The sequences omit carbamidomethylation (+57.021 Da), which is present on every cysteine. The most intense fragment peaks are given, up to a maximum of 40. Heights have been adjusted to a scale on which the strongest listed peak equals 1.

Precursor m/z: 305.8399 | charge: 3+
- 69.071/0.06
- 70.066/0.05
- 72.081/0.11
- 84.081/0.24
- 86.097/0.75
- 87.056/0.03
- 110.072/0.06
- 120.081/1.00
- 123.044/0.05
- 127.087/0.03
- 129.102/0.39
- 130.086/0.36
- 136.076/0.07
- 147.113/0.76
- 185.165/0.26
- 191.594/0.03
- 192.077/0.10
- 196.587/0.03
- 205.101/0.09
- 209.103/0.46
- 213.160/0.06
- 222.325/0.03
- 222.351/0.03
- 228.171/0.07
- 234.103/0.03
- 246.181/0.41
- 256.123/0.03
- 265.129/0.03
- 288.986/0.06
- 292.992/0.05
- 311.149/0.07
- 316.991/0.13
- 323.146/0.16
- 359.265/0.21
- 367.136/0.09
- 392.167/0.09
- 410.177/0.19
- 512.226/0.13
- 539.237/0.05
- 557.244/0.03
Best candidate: AHNSFIVK, 99%
Precursor mass error: +0.5 ppm
Intensity explained: 83%
Order not fixed by the main ion series: A1-H2
Explained peaks:
- 120.081: F immonium
- 147.113: y1
- 86.097: L/I immonium
- 209.103: b2
- 246.181: y2
- 129.102: y1-H2O
- 130.086: y1-NH3
- 185.165: IV-CO internal
- 84.081: K-NH3 immonium
- 359.265: y3
- 410.177: b4
- 323.146: b3
- 72.081: V immonium
- 392.167: b4-H2O
- 228.171: y2-H2O
- 110.072: H immonium
- 213.160: IV internal
- 539.237: b5-H2O
- 557.244: b5
- 87.056: N immonium
- 196.587: b4-H2O++

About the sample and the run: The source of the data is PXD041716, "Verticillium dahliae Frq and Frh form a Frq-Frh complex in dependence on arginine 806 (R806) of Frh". The analysed material came from Verticillium dahliae JR2. Experimental condition: strain: JR2; material: mycelium; medium: simulated xylem medium; time: 2 days; extract: GFP pull-down eluate. enzyme=trypsin. Mass spectrometer used: Q Exactive HF. Multiply charged fragments may be listed at their singly charged m/z, since the data were charge-deconvoluted.